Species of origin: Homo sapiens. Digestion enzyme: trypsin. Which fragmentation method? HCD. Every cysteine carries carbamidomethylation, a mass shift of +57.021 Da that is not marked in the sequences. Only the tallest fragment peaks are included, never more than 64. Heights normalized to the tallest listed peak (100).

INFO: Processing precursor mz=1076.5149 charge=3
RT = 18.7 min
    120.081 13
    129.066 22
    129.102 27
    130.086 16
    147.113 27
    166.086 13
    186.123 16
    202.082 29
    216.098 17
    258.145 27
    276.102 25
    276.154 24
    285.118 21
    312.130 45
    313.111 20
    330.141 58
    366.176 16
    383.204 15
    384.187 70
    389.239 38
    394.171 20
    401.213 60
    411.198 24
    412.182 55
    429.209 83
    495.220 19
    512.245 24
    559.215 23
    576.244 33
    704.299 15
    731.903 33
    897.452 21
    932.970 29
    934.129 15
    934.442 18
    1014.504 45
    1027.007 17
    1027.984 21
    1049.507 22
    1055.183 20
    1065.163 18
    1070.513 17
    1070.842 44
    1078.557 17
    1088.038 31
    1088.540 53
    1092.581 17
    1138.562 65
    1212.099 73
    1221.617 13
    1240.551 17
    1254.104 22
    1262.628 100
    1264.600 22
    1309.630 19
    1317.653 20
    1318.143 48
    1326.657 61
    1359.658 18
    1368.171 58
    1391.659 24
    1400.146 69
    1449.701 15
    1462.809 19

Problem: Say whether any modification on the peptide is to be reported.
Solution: Affirmative: oxidation on M6.

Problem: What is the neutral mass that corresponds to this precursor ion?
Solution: 3226.523 Da [(m/z − 1.00728) × 3].

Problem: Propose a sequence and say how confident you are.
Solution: AGSNVM[+15.9949]QTFTFYASEDKLENRGNYVLEK (0.99)

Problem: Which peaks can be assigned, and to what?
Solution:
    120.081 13 [immonium F]
    129.066 22 [b2]
    129.102 27 [y1-H2O]
    130.086 16 [y1-NH3]
    147.113 27 [y1]
    166.086 13 [?]
    186.123 16 [?]
    202.082 29 [internal-SN]
    216.098 17 [b3]
    258.145 27 [y2-H2O]
    276.102 25 [internal-M[+15.9949]Q]
    276.154 24 [y2]
    285.118 21 [?]
    312.130 45 [b4-H2O]
    313.111 20 [b4-NH3]
    330.141 58 [b4]
    366.176 16 [?]
    383.204 15 [?]
    384.187 70 [?]
    389.239 38 [y3]
    394.171 20 [?]
    401.213 60 [a5]
    411.198 24 [b5-H2O]
    412.182 55 [b5-NH3]
    429.209 83 [b5]
    495.220 19 [?]
    512.245 24 [b6-CH4SO]
    559.215 23 [b6-NH3]
    576.244 33 [b6]
    704.299 15 [b7]
    731.903 33 [y12^2]
    897.452 21 [y15^2]
    932.970 29 [y16^2]
    934.129 15 [?]
    934.442 18 [?]
    1014.504 45 [y17^2]
    1027.007 17 [?]
    1027.984 21 [?]
    1049.507 22 [?]
    1055.183 20 [precursor-CH4SO^3]
    1065.163 18 [?]
    1070.513 17 [precursor-H2O^3]
    1070.842 44 [precursor-NH3^3]
    1078.557 17 [?]
    1088.038 31 [y18^2]
    1088.540 53 [y18^2 M+1]
    1092.581 17 [y9]
    1138.562 65 [y19^2]
    1212.099 73 [y20^2]
    1221.617 13 [y10]
    1240.551 17 [?]
    1254.104 22 [y21-NH3^2]
    1262.628 100 [y21^2]
    1264.600 22 [?]
    1309.630 19 [?]
    1317.653 20 [y22-H2O^2]
    1318.143 48 [y22-NH3^2]
    1326.657 61 [y22^2]
    1359.658 18 [?]
    1368.171 58 [?]
    1391.659 24 [y23-NH3^2]
    1400.146 69 [?]
    1449.701 15 [y24^2]
    1462.809 19 [y12]

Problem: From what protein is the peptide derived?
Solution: Betaine--homocysteine S-methyltransferase 1 (BHMT, Q93088), residues 66 to 93.

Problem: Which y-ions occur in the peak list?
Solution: y1, y2, y3, y9, y10, y12, y15, y16, y17, y18, y19, y20, y21, y22 and y24.

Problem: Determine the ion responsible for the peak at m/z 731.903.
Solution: Peak m/z 731.903 -> y12^2: the last 12 residues (KLENRGNYVLEK), charge 2+.